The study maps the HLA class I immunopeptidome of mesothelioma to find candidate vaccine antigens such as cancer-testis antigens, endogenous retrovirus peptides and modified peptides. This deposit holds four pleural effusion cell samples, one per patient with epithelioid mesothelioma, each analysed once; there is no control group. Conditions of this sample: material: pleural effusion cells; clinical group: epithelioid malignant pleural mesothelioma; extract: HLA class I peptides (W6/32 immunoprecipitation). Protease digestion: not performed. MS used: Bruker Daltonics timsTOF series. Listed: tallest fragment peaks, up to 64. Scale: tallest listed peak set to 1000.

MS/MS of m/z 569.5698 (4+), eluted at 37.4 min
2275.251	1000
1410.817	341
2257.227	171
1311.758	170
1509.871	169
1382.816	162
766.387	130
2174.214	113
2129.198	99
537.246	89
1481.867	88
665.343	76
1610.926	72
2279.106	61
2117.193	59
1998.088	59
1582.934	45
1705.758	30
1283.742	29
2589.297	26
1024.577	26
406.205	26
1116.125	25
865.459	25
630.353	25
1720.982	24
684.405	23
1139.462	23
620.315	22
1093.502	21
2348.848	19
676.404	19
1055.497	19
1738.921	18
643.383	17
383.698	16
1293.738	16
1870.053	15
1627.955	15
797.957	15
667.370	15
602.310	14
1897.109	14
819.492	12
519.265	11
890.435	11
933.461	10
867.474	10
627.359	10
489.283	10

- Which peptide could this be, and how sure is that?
  TGNVSIRGRILSGVVTKMKMQ
Conf.: almost certain, 99%
Lower-ranked matches: none found

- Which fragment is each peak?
  * 383.698 = y6++
* 406.205 = y3+
* 489.283 = internal-TKMK
* 537.246 = y4+
* 665.343 = y5+
* 766.387 = y6+
* 865.459 = y7+
* 1283.742 = a13+
* 1293.738 = b13-H2O+
* 1311.758 = b13+
* 1382.816 = a14+
* 1410.817 = b14+
* 1481.867 = a15+
* 1509.871 = b15+
* 1582.934 = a16+
* 1610.926 = b16+
* 1720.982 = b17-H2O+
* 1870.053 = b18+
* 2117.193 = y19+
* 2129.198 = b20+
* 2174.214 = y20+
* 2275.251 = precursor+

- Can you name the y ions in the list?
  y3, y4, y5, y6, y7, y19 and y20.

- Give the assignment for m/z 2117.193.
  mz=2117.193; ion=y19+; description=the last 19 residues (NVSIRGRILSGVVTKMKMQ), charge 1+